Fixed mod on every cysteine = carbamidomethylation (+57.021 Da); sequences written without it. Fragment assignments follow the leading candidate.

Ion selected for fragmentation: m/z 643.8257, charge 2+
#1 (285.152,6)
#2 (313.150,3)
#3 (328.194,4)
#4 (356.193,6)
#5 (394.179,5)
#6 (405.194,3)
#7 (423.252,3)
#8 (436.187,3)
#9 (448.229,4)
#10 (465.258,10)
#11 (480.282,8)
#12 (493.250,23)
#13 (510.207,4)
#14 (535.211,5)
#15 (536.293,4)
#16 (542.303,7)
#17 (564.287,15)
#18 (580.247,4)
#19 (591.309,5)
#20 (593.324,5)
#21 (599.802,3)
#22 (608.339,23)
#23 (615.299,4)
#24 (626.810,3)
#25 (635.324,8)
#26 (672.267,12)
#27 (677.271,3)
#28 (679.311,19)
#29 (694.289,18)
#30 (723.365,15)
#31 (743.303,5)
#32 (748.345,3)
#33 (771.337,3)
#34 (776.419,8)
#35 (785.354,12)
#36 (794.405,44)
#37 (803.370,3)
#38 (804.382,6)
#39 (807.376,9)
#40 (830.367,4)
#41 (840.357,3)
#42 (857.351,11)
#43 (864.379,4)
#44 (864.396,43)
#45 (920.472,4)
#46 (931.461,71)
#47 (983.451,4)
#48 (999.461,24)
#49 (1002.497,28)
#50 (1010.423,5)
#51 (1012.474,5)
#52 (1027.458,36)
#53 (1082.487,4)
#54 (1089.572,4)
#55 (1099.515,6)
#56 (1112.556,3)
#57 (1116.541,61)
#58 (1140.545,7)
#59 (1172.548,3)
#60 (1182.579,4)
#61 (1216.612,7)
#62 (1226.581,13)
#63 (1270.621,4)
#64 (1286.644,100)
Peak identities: y4 at 480.282, y5 at 608.339, y6 at 723.365, y7 at 794.405, y8 at 931.461, y9 at 1002.497, y10 at 1116.541, b3 at 285.152, b4 at 356.193, b5 at 493.250, b6 at 564.287, b7 at 679.311, b8 at 807.376, b9 at 864.396, b10 at 1027.458, b11 at 1140.545, y5-17 at 591.309, y10-17 at 1099.515, y11-17^2 at 599.802, b10-17 at 1010.423, a5 at 465.258, a6 at 536.293, a10 at 999.461, prec at 1286.644
Putative peptide: AVNAHADQGYIK
Chance of being right: 0.99
Modified residues: none | Theoretical neutral mass: 1285.6415 Da | Precursor error: -3.6 ppm | Matched intensity: 73% | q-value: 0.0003 | Taxon: Mus musculus | Stretches of unproven order: A1-V2

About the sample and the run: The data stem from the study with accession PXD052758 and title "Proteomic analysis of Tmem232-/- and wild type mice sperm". The sample is from Mus musculus. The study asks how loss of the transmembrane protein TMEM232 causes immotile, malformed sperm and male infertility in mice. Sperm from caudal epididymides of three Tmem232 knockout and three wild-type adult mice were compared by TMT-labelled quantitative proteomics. Sample details: material: sperm from caudal epididymis; time: 8 weeks old; multiplexed genotypes: Tmem232 knockout and wild type. Digestion protease: trypsin. The spectra were recorded on timsTOF Pro. Charge deconvolution was applied to those fragments whose charge was readable.